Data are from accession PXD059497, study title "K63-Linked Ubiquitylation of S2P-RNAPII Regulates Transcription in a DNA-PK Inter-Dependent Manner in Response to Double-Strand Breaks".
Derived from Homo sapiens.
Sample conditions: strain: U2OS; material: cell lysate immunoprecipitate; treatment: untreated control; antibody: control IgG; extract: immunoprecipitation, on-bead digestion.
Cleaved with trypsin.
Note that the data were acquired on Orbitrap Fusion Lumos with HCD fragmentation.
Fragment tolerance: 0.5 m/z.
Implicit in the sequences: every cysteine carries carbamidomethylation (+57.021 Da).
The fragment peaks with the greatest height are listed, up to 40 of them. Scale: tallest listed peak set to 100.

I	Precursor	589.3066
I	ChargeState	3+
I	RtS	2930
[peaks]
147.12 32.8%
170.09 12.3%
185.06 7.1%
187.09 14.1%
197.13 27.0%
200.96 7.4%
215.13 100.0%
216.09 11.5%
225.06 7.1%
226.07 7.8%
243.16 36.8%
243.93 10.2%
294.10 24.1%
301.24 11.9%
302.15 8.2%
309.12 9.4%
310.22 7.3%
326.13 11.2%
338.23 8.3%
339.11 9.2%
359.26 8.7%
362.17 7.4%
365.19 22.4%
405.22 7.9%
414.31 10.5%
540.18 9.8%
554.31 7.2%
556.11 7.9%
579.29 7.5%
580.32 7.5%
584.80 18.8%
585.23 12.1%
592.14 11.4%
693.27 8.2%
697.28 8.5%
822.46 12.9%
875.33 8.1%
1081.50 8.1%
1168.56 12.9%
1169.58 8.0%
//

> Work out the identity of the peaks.
147.12 -> y(1), 294.10 -> y(2), 365.19 -> y(3), 579.29 -> y(5), 822.46 -> y(7), 556.11 -> y(9)++, 1168.56 -> y(10), 584.80 -> y(10)++, 243.16 -> b(2), 225.06 -> b(2)-H2O, 226.07 -> b(2)-NH3, 338.23 -> b(3)-H2O, 580.32 -> b(5)-H2O, 215.13 -> a(2), 697.28 -> y(12)-NH3++ or y(12)-H2O++

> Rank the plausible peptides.
1. ELIEIGCEDKTLAFK (prob. 99%)

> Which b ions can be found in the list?
b2.